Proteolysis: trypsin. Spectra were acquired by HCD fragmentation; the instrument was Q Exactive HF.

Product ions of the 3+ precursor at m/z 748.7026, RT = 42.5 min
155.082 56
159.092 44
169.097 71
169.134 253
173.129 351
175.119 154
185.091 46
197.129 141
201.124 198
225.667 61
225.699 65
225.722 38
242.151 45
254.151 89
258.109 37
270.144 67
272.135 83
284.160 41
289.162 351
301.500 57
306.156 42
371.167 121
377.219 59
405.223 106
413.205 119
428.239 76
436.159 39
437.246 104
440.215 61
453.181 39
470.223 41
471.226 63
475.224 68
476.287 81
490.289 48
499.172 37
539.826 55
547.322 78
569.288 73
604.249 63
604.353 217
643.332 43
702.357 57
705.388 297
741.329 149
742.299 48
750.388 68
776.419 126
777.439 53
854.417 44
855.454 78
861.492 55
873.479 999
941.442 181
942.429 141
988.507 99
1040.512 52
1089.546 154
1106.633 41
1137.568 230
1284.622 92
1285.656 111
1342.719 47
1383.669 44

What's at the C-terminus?
Arginine, symbol R.

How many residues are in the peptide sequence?
Residue count: 23.

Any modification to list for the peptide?
No modifications to list.

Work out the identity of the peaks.
175.119: y1 +R | 377.219: y3 +TT | 476.287: y4 +V | 547.322: y5 +A | 604.353: y6 +G | 705.388: y7 +T | 776.419: y8 +A | 873.479: y9 +P | 437.246: y9^2 | 988.507: y10 +D | 1089.546: y11 +T | 1285.656: y13 +PV | 643.332: y13^2 | 1342.719: y14 +G | 201.124: b2 +TV | 855.454: y9-H2O | 428.239: y9-H2O^2 | 440.215: b5-H2O | 173.129: a2 | 155.082: internal GP | 169.097: internal PA | 254.151: internal GPV | 258.109: internal EGA | 270.144: internal PAT | 413.205: internal PVTD | 159.092: immonium W

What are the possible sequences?
1) TVEGASGNWGPVTDPATGAVTTR: 0.99
Looks chimeric with: VPAHVDKIVFPVSIHEADNR (3+), giving 197.129: b2 | 289.162: y2 | 405.223: b4 | 475.224: y4 | 741.329: y6 | 854.417: y7 | 941.442: y8 | 1040.512: y9 | 1106.633: b10 | 1137.568: y10